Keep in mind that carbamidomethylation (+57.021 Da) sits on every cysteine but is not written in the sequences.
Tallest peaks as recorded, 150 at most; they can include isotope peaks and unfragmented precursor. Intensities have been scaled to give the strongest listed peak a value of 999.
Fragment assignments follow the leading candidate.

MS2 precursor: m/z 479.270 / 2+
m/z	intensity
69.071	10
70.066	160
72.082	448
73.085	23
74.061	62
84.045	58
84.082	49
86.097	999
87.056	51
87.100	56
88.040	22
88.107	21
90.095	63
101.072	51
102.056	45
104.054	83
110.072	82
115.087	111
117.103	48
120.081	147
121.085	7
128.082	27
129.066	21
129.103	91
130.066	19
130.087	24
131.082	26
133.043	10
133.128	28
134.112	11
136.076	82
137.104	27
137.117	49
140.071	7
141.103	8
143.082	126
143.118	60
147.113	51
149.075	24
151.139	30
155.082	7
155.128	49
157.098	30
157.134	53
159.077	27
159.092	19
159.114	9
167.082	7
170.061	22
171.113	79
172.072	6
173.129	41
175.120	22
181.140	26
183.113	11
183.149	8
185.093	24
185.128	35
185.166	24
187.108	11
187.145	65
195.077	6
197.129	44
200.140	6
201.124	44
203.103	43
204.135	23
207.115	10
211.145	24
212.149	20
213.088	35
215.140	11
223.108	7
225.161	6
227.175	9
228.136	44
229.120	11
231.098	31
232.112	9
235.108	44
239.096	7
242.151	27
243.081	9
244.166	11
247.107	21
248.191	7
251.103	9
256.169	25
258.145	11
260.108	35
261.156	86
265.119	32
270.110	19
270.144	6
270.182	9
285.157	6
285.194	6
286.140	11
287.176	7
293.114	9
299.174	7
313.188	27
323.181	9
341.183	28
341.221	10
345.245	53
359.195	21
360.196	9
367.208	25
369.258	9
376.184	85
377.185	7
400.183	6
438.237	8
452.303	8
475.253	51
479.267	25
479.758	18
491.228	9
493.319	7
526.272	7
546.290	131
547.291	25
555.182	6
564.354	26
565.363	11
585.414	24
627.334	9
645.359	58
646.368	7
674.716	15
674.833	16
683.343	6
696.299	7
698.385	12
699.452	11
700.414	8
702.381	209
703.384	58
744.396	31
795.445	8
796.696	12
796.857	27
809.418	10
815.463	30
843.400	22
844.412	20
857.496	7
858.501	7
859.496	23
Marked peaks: 147.11 [y1], 204.14 [y2], 261.16 [y3], 376.18 [y4], 475.25 [y5], 546.29 [y6], 645.36 [y7], 323.18 [y7^2], 702.38 [y8], 815.46 [y9], 143.08 [b2], 256.17 [b3], 313.19 [b4], 129.10 [y1-H2O], 130.09 [y1-NH3], 187.11 [y2-NH3], 564.35 [b7-H2O], 115.09 [a2], 285.19 [a4], 143.12 [LG-CO internal], 157.10 [GV internal], 157.13 [AL-CO internal], 171.11 [LG internal], 185.13 [AL internal], 228.14 [GVA internal], 242.15 [ALG internal], 270.18 [LGV internal], 286.14 [AVD internal], 341.22 [ALGV internal], 72.08 [immonium V], 84.08 [immonium K-NH3], 86.10 [immonium L/I], 88.04 [immonium D], 73.09 [immonium V iso1], 87.10 [immonium L/I iso1], 377.19 [y4 iso1], 547.29 [y6 iso1], 565.36 [b7-H2O iso1], 646.37 [y7 iso1], 703.38 [y8 iso1]
Possible peptides:
1) AALGVAVDGGK, probability 90%
PTMs: none; Bonds covered: 9 of 10; Taxon: Homo sapiens; Order not shown by the fragments: none

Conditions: This sample is of Homo sapiens origin. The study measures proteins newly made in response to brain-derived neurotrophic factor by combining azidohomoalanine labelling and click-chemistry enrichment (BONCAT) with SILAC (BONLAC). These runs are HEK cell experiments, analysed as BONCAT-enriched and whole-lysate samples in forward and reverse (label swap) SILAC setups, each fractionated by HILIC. Ions fragmented via HCD.